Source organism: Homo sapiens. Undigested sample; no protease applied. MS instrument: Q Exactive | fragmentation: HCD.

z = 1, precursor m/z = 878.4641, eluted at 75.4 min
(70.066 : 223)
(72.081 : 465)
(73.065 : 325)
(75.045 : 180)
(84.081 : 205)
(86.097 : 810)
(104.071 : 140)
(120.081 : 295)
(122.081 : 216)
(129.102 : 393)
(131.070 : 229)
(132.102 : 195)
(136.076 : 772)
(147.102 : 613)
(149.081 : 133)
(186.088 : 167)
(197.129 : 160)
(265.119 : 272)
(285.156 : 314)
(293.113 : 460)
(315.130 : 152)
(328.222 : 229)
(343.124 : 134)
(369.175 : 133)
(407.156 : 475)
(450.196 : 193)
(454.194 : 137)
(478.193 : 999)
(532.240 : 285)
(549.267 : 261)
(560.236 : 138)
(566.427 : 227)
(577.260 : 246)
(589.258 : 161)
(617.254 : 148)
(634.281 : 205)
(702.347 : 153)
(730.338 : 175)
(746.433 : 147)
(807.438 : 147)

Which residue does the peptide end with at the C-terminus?
Leucine or isoleucine [L/I].

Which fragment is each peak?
{"132.102": "y1 +L", "293.113": "b2 +YE", "407.156": "b3 +N", "478.193": "b4 +A", "577.260": "b5 +V", "634.281": "b6 +G", "560.236": "b5-NH3", "617.254": "b6-NH3", "730.338": "b7-NH3", "265.119": "a2", "450.196": "a4", "549.267": "a5", "186.088": "int. NA", "285.156": "int. NAV", "315.130": "int. ENA", "72.081": "V immonium", "86.097": "L/I immonium", "136.076": "Y immonium"}

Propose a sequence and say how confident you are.
1. YENAVGIL: high

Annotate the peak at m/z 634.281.
Ion: b6. m/z: 634.281. Corresponds to the first 6 residues (YENAVG), charge 1+.

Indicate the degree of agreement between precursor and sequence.
Calc. m/z 878.4618, error +2.6 ppm.